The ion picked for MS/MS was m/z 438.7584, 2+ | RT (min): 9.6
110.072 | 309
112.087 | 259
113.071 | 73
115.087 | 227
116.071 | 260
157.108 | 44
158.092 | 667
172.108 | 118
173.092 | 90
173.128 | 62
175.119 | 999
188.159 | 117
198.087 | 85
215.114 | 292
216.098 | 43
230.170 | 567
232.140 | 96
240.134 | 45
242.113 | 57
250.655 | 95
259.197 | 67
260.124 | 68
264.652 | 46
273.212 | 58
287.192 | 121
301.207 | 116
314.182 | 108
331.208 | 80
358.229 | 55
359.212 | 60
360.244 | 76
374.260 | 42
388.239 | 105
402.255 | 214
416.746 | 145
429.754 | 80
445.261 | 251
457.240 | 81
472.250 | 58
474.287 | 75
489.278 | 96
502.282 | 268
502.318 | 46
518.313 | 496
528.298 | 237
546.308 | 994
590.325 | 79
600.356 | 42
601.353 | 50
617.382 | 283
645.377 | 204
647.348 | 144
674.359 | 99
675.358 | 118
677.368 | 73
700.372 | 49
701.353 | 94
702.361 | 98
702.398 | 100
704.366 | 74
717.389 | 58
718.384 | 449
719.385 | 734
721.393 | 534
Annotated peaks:
- y1, 175.119
- b4, 546.308
- y1-NH3, 158.092
- cleaved tag, 230.170
- a4, 518.313
- y2-NH3, 215.114
- a5, 617.382
- immonium R-NH3, 112.087
- b3, 445.261
- b4-H2O, 528.298
- b5, 645.377
- b1, 287.192
- y3-NH3, 314.182
- b2, 388.239
- b6, 702.398
- y5, 489.278
- y2, 232.140
- y3, 331.208
- precursor-H2O²⁺, 429.754
- y6, 590.325
- a2, 360.244
- internal TGT, 260.124
- a1, 259.197
- y5-NH3, 472.250
- internal TGT-H2O, 242.113
- y1-H2O, 157.108
Candidates, best first:
* (tmt)-GTGTVGR | 0.99
Modified residues: a TMT 6/10/11-plex tag on the N-terminus | Monoisotopic mass: 875.5028 Da | Bond coverage: 6 of 6 | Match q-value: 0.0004 | Protein: Opioid growth factor receptor (OGFR, Q9NZT2) | Location: 186-192 | Taxon: Homo sapiens | Measured neutral mass: 875.502 Da | Order not fixed by the main ion series: none

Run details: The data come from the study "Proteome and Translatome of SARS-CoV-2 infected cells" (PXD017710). Taxon: Homo sapiens. Recorded for this sample: run type: fraction series; material: cells; fraction: 3. Proteins were subjected to digestion with trypsin. MS/MS on Q Exactive HF, fragmentation by HCD.